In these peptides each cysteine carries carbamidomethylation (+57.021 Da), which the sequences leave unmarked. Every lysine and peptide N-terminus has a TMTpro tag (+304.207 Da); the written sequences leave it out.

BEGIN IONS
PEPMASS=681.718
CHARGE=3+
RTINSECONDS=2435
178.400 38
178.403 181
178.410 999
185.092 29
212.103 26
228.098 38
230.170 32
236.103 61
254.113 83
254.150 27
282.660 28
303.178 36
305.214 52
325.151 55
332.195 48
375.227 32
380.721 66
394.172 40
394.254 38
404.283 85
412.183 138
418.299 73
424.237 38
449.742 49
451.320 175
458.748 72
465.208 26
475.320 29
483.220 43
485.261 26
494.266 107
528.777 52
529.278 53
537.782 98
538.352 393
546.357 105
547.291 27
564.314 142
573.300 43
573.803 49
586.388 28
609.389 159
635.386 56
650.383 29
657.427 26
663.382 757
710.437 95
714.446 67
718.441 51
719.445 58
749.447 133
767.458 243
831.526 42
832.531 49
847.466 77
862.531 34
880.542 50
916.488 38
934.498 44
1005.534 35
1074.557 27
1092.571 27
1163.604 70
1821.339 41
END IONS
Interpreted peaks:
mz,ion
451.320,y1
538.352,y2
609.389,y3
710.437,y4
767.458,y5
880.542,y6
547.291,y14^3+
404.283,b1
564.314,b2
663.382,b3
847.466,b5
934.498,b6
1005.534,b7
1092.571,b8
1163.604,b9
749.447,y5-18
375.227,y5-18^2+
862.531,y6-18
916.488,b6-18
1074.557,b8-18
635.386,a3
185.092,internal-PS
305.214,cleaved tag
Plausible peptides:
* VCVPSSASALGTASK (very high)
Calculated monoisotopic mass: 2042.1327 Da
Intensity explained: 47%
Bond coverage: 13 of 14
Protein match: E3 ubiquitin-protein ligase CBL (CBL, P22681)
Neutral mass: 2042.132 Da
Residues whose order the peaks leave open: P4-S5

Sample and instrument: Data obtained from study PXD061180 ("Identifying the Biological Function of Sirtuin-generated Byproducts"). Species of origin: Homo sapiens. Conditions of this sample: strain: HCT116; material: cell lysate; extract: soluble fraction after 48-58 °C heat gradient; multiplexed treatments: water control, O-acetyl-ADP-ribose, ADP-ribose, nicotinamide, NAD, AMP (1 mM each). The proteins underwent trypsin digestion. Setup: Orbitrap Fusion Lumos, HCD.